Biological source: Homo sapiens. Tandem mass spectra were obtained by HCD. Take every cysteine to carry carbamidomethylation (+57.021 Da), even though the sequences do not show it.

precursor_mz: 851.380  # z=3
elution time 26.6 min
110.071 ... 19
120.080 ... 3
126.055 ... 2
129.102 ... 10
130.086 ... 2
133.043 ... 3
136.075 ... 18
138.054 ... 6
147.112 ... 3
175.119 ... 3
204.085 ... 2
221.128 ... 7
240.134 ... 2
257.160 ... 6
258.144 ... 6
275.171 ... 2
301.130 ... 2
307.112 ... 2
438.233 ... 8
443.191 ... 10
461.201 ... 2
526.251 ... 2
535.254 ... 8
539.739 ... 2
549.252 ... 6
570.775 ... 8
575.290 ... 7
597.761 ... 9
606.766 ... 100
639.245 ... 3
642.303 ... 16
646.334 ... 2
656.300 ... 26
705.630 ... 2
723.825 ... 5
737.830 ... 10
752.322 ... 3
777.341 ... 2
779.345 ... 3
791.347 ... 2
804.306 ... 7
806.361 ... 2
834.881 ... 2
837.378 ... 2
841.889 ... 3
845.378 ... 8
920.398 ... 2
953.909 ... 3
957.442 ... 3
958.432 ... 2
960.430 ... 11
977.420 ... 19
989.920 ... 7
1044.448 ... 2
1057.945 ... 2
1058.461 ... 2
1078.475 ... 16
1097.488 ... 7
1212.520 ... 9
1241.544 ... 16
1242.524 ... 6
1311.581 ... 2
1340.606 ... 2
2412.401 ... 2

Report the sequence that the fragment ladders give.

Taking the precursor at m/z 851.380 with its charge of 3+, we get a neutral mass of 2551.118 Da.

For the y series, read from the C-terminus and start from water plus a proton (19.018):
y1 147.112: +128.094 = K
y2 275.171: +128.059 = Q
y3 438.233: +163.062 = Y
y4 575.290: +137.057 = H
y5 646.334: +71.044 = A
y6 806.361: +160.027 = C(+57.02)
y7 920.398: +114.037 = N
y8 977.420: +57.022 = G
y9 1078.475: +101.055 = T
y10 1241.544: +163.069 = Y
y11 1340.606: +99.062 = V
Step from the final y ion to the whole peptide (MH+): 1211.52 = a gap (residues unknown)

Stepping through the b ions from the N-terminus, beginning from a proton (1.007):
b(n) 461.201: +460.194 = a gap (residues unknown)
b(n) 960.430: +499.229 = a gap (residues unknown)
b(n) 1097.488: +137.058 = H
b(n) 1212.520: +115.032 = D
b(n) 1311.581: +99.061 = V

Putting the steps together: (460.194 Da)(499.229 Da)HDVYTGNCAHYQK. This is not a full sequence.

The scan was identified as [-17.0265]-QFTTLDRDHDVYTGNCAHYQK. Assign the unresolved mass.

460.194: [-17.0265]-QFTT, 460.196 by calculation
499.229: LDRD, 499.239 by calculation
Whole peptide: calculated 2551.119 Da, measured 2551.118.

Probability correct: 99%
Fragment assignments:
| m/z | ion |
|---|---|
| 110.071 | H immonium |
| 120.080 | F immonium |
| 129.102 | y1-H2O |
| 130.086 | y1-NH3 |
| 133.043 | C(cam) immonium |
| 136.075 | Y immonium |
| 147.112 | y1 |
| 257.160 | y2-H2O |
| 258.144 | y2-NH3 |
| 275.171 | y2 |
| 301.130 | internal HY |
| 438.233 | y3 |
| 443.191 | b4-H2O |
| 461.201 | b4 |
| 539.739 | y9 2+ |
| 549.252 | b9 2+ |
| 575.290 | y4 |
| 597.761 | b10-H2O 2+ |
| 606.766 | b10 2+ |
| 646.334 | y5 |
| 656.300 | b11 2+ |
| 737.830 | b12 2+ |
| 779.345 | b13-H2O 2+ |
| 806.361 | y6 |
| 845.378 | prec-H2O 3+ |
| 920.398 | y7 |
| 953.909 | b16 2+ |
| 960.430 | b8 |
| 977.420 | y8 |
| 989.920 | y16 2+ |
| 1057.945 | b18 2+ |
| 1078.475 | y9 |
| 1097.488 | b9 |
| 1212.520 | b10 |
| 1241.544 | y10 |
| 1311.581 | b11 |
| 1340.606 | y11 |